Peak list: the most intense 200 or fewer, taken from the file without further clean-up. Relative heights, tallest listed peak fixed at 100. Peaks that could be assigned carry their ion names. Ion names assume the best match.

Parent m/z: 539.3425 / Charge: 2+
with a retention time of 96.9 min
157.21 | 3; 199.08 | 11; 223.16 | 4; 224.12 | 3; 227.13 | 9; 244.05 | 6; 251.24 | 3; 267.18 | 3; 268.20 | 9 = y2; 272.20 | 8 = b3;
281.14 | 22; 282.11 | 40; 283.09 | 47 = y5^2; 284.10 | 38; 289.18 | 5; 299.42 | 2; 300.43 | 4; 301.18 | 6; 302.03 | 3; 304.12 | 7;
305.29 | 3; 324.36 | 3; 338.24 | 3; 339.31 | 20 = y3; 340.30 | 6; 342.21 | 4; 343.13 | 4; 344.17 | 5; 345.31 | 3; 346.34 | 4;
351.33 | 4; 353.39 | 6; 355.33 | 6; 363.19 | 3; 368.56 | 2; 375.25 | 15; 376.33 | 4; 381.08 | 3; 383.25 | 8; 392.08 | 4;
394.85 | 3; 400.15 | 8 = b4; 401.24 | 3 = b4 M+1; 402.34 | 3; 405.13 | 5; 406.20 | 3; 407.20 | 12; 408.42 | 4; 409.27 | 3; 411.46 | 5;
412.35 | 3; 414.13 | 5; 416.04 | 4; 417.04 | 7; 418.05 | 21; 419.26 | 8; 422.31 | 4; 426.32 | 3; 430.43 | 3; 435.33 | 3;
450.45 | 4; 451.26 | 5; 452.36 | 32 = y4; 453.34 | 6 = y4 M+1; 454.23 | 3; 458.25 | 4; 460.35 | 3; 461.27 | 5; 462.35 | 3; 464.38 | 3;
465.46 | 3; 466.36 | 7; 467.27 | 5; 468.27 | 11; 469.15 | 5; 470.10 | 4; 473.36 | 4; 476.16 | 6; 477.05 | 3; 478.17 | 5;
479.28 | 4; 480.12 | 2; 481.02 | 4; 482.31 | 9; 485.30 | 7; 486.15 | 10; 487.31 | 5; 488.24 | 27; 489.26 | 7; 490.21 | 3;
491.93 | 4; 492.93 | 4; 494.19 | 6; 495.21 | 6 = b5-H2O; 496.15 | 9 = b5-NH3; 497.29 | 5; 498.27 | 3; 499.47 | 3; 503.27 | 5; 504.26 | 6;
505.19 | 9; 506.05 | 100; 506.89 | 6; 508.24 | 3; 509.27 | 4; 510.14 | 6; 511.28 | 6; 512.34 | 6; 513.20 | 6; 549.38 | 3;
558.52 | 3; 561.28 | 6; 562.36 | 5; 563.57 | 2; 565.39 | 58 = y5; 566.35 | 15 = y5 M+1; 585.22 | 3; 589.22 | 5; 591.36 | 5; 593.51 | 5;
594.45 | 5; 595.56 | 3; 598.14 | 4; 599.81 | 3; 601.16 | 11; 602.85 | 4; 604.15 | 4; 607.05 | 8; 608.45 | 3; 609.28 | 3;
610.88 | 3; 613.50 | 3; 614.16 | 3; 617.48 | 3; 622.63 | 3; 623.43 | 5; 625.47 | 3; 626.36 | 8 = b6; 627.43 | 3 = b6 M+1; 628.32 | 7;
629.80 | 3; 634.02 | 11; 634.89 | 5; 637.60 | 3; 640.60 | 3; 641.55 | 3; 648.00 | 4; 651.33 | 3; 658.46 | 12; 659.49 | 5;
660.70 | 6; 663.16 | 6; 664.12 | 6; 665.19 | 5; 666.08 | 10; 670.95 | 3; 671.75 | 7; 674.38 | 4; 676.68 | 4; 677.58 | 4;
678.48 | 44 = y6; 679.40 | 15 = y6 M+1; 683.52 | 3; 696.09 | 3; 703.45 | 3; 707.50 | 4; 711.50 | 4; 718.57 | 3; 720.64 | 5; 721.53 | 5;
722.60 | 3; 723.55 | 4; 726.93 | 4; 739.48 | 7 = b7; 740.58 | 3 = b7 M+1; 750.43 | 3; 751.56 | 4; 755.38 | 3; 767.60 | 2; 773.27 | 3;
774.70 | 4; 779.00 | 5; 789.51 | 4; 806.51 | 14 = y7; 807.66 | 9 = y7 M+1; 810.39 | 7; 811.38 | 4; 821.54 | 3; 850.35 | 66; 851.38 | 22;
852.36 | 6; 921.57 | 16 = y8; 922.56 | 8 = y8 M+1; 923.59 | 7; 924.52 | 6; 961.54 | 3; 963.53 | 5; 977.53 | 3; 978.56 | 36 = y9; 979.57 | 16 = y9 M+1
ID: VGDQILLAIK[+8.0142]
ID confidence: 99%
Calculated mass: 1076.6685 Da
Mass error: +1.8 ppm
Share of listed intensity explained: 26%
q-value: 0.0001
Taxon: Homo sapiens
Neutral mass: 1076.670 Da
Residues whose order the peaks leave open: I9-K10

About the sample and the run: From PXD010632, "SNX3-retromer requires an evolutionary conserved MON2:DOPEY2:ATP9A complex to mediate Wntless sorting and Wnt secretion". The sample analysed here came from Homo sapiens. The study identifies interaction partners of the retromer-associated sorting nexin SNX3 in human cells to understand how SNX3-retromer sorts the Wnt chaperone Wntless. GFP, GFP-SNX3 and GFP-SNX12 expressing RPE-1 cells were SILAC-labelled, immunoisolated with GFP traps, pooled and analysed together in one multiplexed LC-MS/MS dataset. Experimental condition: strain: RPE-1; material: cell lysate; extract: GFP nanotrap immunoprecipitation; silac channels: GFP (light), GFP-SNX3 (medium), GFP-SNX12 (heavy). The enzyme used for digestion was trypsin. Spectra were acquired by CID fragmentation; the instrument was LTQ Orbitrap Velos. Fragment m/z values are accurate only to about 0.5.